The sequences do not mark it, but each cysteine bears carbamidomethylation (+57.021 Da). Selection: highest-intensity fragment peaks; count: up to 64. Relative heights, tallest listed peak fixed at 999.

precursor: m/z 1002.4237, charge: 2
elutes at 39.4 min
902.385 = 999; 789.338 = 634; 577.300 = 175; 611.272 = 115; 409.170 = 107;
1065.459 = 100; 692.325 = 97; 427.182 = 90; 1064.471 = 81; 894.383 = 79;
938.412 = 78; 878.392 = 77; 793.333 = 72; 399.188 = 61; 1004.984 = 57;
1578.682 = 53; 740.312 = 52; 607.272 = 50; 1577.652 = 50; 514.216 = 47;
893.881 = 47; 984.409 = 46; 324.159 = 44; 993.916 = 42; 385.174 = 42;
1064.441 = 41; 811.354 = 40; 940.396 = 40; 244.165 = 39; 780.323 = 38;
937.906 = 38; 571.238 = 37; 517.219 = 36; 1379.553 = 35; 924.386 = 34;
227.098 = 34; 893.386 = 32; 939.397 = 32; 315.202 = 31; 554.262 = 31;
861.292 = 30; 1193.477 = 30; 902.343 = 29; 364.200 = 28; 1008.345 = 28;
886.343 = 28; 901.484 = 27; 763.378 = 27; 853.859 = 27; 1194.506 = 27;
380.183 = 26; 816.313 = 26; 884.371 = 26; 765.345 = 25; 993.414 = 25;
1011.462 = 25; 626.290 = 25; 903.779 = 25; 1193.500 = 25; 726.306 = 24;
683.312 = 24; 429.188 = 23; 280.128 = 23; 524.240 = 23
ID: EAPEPTGEEGDDADFEAPK (prob. 99%)
Mods: none; Monoisotopic mass: 2002.8280 Da; Intensity explained: 69%; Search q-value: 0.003; Observed mass: 2002.833 Da
Peak labels: 244.165 (y2), 280.128 (b3-H2O), 315.202 (y3), 324.159 (int PEP), 385.174 (int EPTG), 399.188 (a4), 409.170 (b4-H2O), 427.182 (b4), 514.216 (int PTGEE), 524.240 (b5), 571.238 (int PTGEEG), 607.272 (b6-H2O), 611.272 (int PEPTGE), 780.323 (y15-H2O++), 789.338 (y15++), 793.333 (b8-H2O), 811.354 (b8), 853.859 (y16++), 893.386 (y17-H2O++), 893.881 (y17-NH3++), 894.383 (y17-NH3++ isotope), 902.385 (y17++), 937.906 (y18++), 938.412 (y18++ isotope), 940.396 (b9), 993.414 (precursor-H2O++), 993.916 (precursor-NH3++), 1064.441 (y10), 1193.500 (y11), 1194.506 (y11 isotope), 1379.553 (y13), 1577.652 (y15)

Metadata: The sample originates from Adineta vaga. Conditions of this sample: material: whole animal soluble protein extract. enzyme=trypsin. Note that the instrument was timsTOF Pro.